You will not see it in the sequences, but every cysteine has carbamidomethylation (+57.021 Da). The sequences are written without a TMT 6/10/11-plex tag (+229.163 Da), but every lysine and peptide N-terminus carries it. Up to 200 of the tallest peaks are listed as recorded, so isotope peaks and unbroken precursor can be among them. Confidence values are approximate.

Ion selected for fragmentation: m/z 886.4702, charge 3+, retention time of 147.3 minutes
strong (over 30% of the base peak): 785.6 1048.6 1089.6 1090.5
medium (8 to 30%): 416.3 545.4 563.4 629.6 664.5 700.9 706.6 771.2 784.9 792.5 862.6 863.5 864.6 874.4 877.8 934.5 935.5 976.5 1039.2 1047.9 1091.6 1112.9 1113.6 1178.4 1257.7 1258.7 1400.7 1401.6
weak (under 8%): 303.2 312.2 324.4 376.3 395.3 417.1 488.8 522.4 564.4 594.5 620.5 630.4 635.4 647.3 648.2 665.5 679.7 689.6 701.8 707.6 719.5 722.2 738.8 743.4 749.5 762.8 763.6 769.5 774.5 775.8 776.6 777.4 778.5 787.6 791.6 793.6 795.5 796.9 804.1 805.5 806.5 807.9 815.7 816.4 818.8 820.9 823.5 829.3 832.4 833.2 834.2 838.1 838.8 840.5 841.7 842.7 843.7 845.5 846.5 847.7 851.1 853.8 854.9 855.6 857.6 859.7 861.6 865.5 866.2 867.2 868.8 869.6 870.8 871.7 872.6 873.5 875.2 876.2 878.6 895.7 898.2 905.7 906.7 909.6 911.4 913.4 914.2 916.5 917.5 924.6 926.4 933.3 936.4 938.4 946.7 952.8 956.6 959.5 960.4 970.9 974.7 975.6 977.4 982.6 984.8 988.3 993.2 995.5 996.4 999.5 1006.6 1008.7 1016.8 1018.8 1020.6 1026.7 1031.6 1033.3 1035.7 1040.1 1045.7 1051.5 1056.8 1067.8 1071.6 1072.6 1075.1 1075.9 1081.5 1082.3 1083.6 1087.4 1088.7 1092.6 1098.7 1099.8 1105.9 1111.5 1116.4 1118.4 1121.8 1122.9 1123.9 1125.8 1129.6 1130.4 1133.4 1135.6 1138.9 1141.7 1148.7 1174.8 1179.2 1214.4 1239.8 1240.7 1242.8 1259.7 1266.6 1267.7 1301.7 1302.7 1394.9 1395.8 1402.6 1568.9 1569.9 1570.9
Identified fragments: y2+ = 303.2 | y3+ = 416.3 | y4+ = 563.4 | y5+ = 664.5 | y6+ = 792.5 | y7+ = 863.5 | y8+ = 934.5 | y11+ = 1257.7 | y11++ = 629.6 | y14+ = 1568.9 | y14++ = 784.9 | b7+ = 976.5 | b8+ = 1089.6 | b10+ = 1301.7 | b11+ = 1400.7 | b11++ = 700.9 | b14++ = 862.6 | b18++ = 1047.9 | b20++ = 1178.4 | b18-H2O++ = 1039.2 | b19-H2O++ = 1112.9 | y4-H2O+ or b8++ = 545.4 | y4+ isotope = 564.4 | y5+ isotope = 665.5 | y6+ isotope = 793.6 | y7+ isotope = 864.6 | y8+ isotope = 935.5 | b7+ isotope = 977.4 | b8+ isotope = 1090.5 | y11+ isotope = 1258.7 | b10+ isotope = 1302.7 | b11+ isotope = 1401.6 | y14+ isotope = 1569.9
Proposed sequence: STDDNVDIPDVPLLAAQTFIQR [confident, 99%]
Mods: only the fixed ones; Theoretical neutral mass: 2656.3911 Da; Share of listed intensity explained: 46%; Backbone bonds with an ion: 11 of 21; Taxon: Homo sapiens; Residues whose order the peaks leave open: S1-D7, P9-D10, P12-L14, Q21-R22

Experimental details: The sample originates from Homo sapiens. Peptides were produced with trypsin as the protease. Instrument: Orbitrap Fusion Lumos, CID. MS2 resolution: low (0.5 m/z tolerance).